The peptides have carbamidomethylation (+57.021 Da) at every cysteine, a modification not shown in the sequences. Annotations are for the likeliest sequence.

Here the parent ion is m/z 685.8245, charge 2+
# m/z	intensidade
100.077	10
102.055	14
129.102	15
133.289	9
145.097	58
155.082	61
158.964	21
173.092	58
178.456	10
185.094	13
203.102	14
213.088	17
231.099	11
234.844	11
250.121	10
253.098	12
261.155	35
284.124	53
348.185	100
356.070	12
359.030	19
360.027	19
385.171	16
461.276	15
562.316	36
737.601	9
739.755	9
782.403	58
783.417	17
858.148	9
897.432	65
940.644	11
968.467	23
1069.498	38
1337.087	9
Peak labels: {"348.19": "y4", "897.43": "y9", "155.08": "b2-H2O", "173.09": "b2", "782.40": "y8", "145.10": "a2", "284.12": "b3-H2O", "1069.50": "y11", "562.32": "y6", "261.16": "y3", "968.47": "y10", "213.09": "int. TE-H2O", "385.17": "b4-H2O", "461.28": "y5", "129.10": "y1-H2O", "102.06": "immonium E", "203.10": "int. TE-CO", "231.10": "int. TE"}
Suggested sequence: ATETADGYTISGGK, secure, 99%
Modifications: none; Formula: C57H91N15O24; Theoretical neutral mass: 1369.6361 Da; Mass error: -1.2 ppm; Bond coverage: 9 of 13; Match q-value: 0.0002; Measured neutral mass: 1369.634 Da; Order taken from the database: A1-T2, G7-Y8, G12-K14

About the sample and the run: The sample was obtained from Verticillium dahliae JR2. Conditions of this sample: strain: JR2; material: mycelium; medium: potato dextrose medium; time: 5 days growth; extract: GFP-Trap pull-down eluate. The proteins underwent trypsin digestion. Instrument = Q Exactive HF. Peaks come from MaxQuant's processed lists, in which most multiply charged fragments are given as 1+.